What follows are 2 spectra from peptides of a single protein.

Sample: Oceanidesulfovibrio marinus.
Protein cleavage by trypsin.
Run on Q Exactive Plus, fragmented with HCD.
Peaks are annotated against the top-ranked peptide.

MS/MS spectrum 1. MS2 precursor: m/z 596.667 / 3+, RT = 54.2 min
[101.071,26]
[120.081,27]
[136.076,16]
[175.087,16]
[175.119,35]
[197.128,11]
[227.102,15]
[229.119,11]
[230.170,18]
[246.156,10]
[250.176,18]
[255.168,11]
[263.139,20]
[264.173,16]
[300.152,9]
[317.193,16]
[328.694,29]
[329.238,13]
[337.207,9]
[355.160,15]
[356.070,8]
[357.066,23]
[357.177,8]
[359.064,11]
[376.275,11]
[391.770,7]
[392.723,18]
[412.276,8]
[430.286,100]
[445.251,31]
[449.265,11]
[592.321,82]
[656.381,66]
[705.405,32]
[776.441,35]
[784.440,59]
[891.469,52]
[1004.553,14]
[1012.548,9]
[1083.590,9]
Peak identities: y(1) (175.119); y(2) (246.156); y(3) (317.193); y(4) (445.251); y(5) (592.321); y(6) (705.405); y(7) (776.441); y(8) (891.469); y(9) (1004.553); b(1) (329.238); b(2) (430.286); b(4) (656.381); b(5) (784.440); b(7) (1012.548); b(8) (1083.590); b(2)-H2O (412.276); internal PE (227.102); internal LD (229.119); internal PEQ (355.160); internal QLD (357.177); imm Q (101.071); imm F (120.081); tag ion (230.170)
Rank 1: [TMT6plex]-VTPEQLDALFQAAR
Confidence: 99%

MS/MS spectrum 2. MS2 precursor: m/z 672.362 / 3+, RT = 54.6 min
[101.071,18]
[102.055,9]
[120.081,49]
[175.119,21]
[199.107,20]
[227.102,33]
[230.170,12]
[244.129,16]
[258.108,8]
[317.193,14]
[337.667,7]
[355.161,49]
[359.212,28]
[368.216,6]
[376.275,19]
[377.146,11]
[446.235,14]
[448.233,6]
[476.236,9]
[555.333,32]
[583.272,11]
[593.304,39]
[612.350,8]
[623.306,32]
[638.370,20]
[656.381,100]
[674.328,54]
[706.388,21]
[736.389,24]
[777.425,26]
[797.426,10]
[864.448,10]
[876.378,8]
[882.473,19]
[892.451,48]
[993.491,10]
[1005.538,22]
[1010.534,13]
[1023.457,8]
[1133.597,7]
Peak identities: y(1) (175.119); y(3) (317.193); y(4) (446.235); y(5) (593.304); y(6) (706.388); y(7) (777.425); y(8) (892.451); y(9) (1005.538); y(10) (1133.597); b(1) (359.212); b(3) (555.333); b(4) (656.381); b(6) (882.473); b(7) (1010.534); y(11)-NH3²⁺ (623.306); b(4)-H2O (638.370); internal TP (199.107); internal PE (227.102); internal EQ (258.108); internal PEQ (355.161); internal PEQLD (583.272); imm Q (101.071); imm E (102.055); imm F (120.081); tag ion (230.170)
Rank 1: [TMT6plex]-EPVTPEQLDALFQ[Deamidated]AAR
Confidence: 99%

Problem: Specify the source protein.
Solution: Nitroreductase domain-containing protein (DQK91_16410, A0A6P1ZDI9).

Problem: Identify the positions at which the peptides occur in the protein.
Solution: EPVTPEQLDALFQAAR (24-39), VTPEQLDALFQAAR (26-39).

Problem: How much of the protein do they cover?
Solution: The peptides include 16 of the 209 residues of the protein (8%).